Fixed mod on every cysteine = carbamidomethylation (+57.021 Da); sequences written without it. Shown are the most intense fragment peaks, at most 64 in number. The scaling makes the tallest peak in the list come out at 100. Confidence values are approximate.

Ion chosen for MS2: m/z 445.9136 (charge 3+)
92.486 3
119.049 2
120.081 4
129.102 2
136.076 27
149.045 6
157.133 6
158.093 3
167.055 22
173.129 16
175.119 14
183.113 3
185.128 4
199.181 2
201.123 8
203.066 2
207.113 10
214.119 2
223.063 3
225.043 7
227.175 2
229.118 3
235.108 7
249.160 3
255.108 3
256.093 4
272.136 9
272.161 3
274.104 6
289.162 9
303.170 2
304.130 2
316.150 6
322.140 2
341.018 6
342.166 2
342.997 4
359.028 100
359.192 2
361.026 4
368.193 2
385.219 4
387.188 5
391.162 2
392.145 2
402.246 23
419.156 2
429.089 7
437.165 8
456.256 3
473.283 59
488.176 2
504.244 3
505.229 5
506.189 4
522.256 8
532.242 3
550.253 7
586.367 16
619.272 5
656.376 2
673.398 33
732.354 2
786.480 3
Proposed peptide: YASDLLSLALNR - 0.99
Chemical formula: C59H98N16O19; Calculated mass: 1334.7194 Da; Order not shown by the fragments: Y1-A2
Ions assigned: 175.119 -> y1; 289.162 -> y2; 402.246 -> y3; 473.283 -> y4; 586.367 -> y5; 673.398 -> y6; 786.480 -> y7; 235.108 -> b2; 322.140 -> b3; 437.165 -> b4; 550.253 -> b5; 158.093 -> y1-NH3; 272.136 -> y2-NH3; 385.219 -> y3-NH3; 456.256 -> y4-NH3; 656.376 -> y6-NH3; 304.130 -> b3-H2O; 419.156 -> b4-H2O; 532.242 -> b5-H2O; 732.354 -> b7-H2O; 207.113 -> a2; 522.256 -> a5; 157.133 -> int(LA-CO); 173.129 -> int(LS-CO); 183.113 -> int(LS-H2O); 185.128 -> int(LA); 199.181 -> int(LL-CO); 201.123 -> int(LS); 203.066 -> int(SD); 227.175 -> int(LL); 229.118 -> int(DL); 256.093 -> int(ASD-H2O); 272.161 -> int(SLA); 274.104 -> int(ASD); 316.150 -> int(SDL); 387.188 -> int(ASDL); 136.076 -> Imm-Y

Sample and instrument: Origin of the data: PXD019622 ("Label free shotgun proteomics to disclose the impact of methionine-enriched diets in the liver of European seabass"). The sample is from Dicentrarchus labrax. The sample: material: liver; time: 85 days of feeding. Proteolysis was carried out with trypsin. Tandem mass spectra were obtained on Q Exactive.